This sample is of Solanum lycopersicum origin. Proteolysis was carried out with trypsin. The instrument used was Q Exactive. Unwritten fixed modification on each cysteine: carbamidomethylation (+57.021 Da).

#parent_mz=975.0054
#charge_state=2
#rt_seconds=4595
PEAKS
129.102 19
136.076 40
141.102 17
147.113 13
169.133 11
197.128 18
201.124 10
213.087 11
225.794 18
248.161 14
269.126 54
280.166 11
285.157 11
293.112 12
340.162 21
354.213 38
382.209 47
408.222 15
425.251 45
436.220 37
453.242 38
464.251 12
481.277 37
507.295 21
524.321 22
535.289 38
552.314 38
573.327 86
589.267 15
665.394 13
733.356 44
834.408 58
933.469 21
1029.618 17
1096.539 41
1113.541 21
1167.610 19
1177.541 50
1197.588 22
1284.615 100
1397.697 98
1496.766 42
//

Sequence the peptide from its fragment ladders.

A precursor at m/z 975.0054 with charge 2+ means a neutral mass of 1947.996 Da.

y ions read from the C-terminal end; the starting point is water plus a proton (19.018):
y1 147.113: +128.095 = K
y2 248.161: +101.048 = T
y(n) 573.327: +325.166 = a gap (residues unknown)
y(n) 733.356: +160.029 = C(+57.02)
y(n) 834.408: +101.052 = T
y(n) 933.469: +99.061 = V
y(n) 1096.539: +163.070 = Y
y(n) 1197.588: +101.049 = T
y(n) 1284.615: +87.027 = S
y(n) 1397.697: +113.082 = L/I
y(n) 1496.766: +99.069 = V
Final y -> MH+: 452.24 = a gap (residues unknown)

Here is the b series, read from the N-terminus and starting from a proton (1.007):
b(n) 340.162: +339.155 = a gap (residues unknown)
b(n) 453.242: +113.080 = L/I
b(n) 552.314: +99.072 = V
b(n) 665.394: +113.080 = L/I

Combined: [gap 339.155]LVLSTYVTC[gap 325.166]TK. These steps give only the mass of each gap. I and L are not distinguished.

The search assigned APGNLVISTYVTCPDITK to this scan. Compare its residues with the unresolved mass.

The gap of 339.155 is APGN, calculated 339.154.
The gap of 325.166 is PDI, calculated 325.164.
The peptide's calculated mass is 1947.998 Da.

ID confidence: firm
Ion assignments:
- 147.113: y(1)+
- 248.161: y(2)+
- 573.327: y(5)+
- 733.356: y(6)+
- 834.408: y(7)+
- 933.469: y(8)+
- 1096.539: y(9)+
- 1197.588: y(10)+
- 1284.615: y(11)+
- 1397.697: y(12)+
- 1496.766: y(13)+
- 340.162: b(4)+
- 453.242: b(5)+
- 552.314: b(6)+
- 665.394: b(7)+
- 129.102: y(1)-H2O+
- 436.220: b(5)-NH3+
- 535.289: b(6)-NH3+
- 141.102: a(2)+
- 425.251: a(5)+
- 524.321: a(6)+
- 201.124: int(IS)
- 213.087: int(PD)
- 269.126: int(PGN)
- 285.157: int(GNL)
- 382.209: int(PGNL)
- 481.277: int(PGNLV)
- 136.076: imm. Y